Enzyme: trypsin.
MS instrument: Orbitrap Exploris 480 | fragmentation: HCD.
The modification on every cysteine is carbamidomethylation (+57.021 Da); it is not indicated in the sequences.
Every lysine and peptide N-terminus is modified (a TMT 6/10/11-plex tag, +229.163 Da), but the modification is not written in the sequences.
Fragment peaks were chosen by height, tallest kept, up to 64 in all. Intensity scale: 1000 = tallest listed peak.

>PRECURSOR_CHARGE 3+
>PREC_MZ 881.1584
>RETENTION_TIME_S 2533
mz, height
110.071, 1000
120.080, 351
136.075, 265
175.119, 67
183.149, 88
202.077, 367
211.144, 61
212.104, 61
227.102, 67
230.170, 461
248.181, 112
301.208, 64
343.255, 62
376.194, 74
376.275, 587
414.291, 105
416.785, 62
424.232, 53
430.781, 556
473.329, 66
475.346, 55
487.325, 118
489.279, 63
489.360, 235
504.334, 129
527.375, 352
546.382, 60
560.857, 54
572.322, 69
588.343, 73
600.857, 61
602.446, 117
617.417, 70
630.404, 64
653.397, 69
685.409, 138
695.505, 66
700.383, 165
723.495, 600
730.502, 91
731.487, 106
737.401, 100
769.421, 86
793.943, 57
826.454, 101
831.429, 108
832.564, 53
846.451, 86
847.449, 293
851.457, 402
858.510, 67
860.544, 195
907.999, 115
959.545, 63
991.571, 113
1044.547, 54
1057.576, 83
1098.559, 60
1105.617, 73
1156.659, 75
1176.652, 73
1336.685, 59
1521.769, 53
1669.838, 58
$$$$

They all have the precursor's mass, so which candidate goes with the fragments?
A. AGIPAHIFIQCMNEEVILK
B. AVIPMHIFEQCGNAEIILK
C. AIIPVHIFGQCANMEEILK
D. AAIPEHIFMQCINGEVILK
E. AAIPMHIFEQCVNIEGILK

C

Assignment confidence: very high, 99%
What each peak is: 110.071: imm. H | 120.080: imm. F | 183.149: internal-IP-CO | 211.144: internal-IP | 230.170: whole tag | 301.208: b1 | 376.275: y1 | 414.291: b2 | 430.781: b6 2+ | 487.325: b7 2+ | 489.360: y2 | 527.375: b3 | 560.857: b8 2+ | 602.446: y3 | 653.397: b10 2+ | 695.505: a5 | 723.495: b5 | 731.487: y4 | 991.571: y6 | 1105.617: y7 | 1176.652: y8 | 1336.685: y9 | 1521.769: y11